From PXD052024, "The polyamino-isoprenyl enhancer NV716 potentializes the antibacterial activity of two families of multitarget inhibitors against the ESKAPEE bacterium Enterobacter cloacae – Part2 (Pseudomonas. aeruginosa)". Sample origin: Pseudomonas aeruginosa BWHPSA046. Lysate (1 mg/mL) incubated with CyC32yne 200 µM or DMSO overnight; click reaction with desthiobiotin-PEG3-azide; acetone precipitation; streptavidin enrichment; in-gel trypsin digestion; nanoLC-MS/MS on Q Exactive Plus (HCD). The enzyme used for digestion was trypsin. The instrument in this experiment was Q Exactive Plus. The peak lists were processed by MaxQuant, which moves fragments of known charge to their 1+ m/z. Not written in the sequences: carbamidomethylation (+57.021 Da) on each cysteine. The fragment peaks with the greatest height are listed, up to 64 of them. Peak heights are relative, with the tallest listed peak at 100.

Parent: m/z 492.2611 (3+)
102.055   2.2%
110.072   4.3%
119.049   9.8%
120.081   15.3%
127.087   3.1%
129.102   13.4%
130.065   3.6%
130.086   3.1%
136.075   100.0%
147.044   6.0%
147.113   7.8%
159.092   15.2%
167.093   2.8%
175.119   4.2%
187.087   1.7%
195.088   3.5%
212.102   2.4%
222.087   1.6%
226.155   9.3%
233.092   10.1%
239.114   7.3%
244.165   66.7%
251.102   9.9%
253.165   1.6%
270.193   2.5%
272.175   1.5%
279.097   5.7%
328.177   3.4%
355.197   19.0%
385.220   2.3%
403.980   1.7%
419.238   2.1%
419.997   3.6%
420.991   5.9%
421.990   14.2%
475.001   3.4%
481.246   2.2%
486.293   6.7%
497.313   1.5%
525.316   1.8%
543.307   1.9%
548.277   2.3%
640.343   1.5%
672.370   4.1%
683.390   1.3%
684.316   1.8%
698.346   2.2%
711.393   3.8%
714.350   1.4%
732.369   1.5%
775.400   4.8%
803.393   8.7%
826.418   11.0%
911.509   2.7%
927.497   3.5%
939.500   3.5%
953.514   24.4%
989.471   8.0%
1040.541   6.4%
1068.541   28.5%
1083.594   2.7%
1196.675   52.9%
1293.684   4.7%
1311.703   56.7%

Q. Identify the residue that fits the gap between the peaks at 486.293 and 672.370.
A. Between the peaks lies a gap of 186.077, matching tryptophan (W), for which the residue mass is 186.079.

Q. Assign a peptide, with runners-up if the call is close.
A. YDLRPSAWIEPK 99%

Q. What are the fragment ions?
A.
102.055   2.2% E immonium
110.072   4.3% n/a
119.049   9.8% n/a
120.081   15.3% n/a
127.087   3.1% n/a
129.102   13.4% y1-H2O
130.065   3.6% n/a
130.086   3.1% y1-NH3
136.075   100.0% Y immonium
147.044   6.0% n/a
147.113   7.8% y1
159.092   15.2% W immonium
167.093   2.8% n/a
175.119   4.2% n/a
187.087   1.7% n/a
195.088   3.5% n/a
212.102   2.4% n/a
222.087   1.6% n/a
226.155   9.3% y2-H2O
233.092   10.1% n/a
239.114   7.3% n/a
244.165   66.7% y2
251.102   9.9% a2
253.165   1.6% n/a
270.193   2.5% int(LR)
272.175   1.5% n/a
279.097   5.7% b2
328.177   3.4% y5-NH3++
355.197   19.0% y3-H2O
385.220   2.3% int(DLR)
403.980   1.7% n/a
419.238   2.1% n/a
419.997   3.6% n/a
420.991   5.9% n/a
421.990   14.2% n/a
475.001   3.4% n/a
481.246   2.2% n/a
486.293   6.7% y4
497.313   1.5% n/a
525.316   1.8% n/a
543.307   1.9% n/a
548.277   2.3% b4
640.343   1.5% n/a
672.370   4.1% y5
683.390   1.3% n/a
684.316   1.8% n/a
698.346   2.2% n/a
711.393   3.8% n/a
714.350   1.4% b6-H2O
732.369   1.5% b6
775.400   4.8% n/a
803.393   8.7% n/a
826.418   11.0% n/a
911.509   2.7% n/a
927.497   3.5% y8
939.500   3.5% n/a
953.514   24.4% n/a
989.471   8.0% n/a
1040.541   6.4% n/a
1068.541   28.5% n/a
1083.594   2.7% y9
1196.675   52.9% y10
1293.684   4.7% y11-H2O
1311.703   56.7% y11

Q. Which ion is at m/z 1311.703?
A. m/z 1311.703 is y11: the last 11 residues (DLRPSAWIEPK), charge 1+.

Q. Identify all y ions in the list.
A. y1, y2, y4, y5, y8, y9, y10 and y11.

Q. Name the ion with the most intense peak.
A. The peak at m/z 136.075 is Y immonium: the immonium ion of tyrosine.

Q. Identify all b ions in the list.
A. b2, b4 and b6.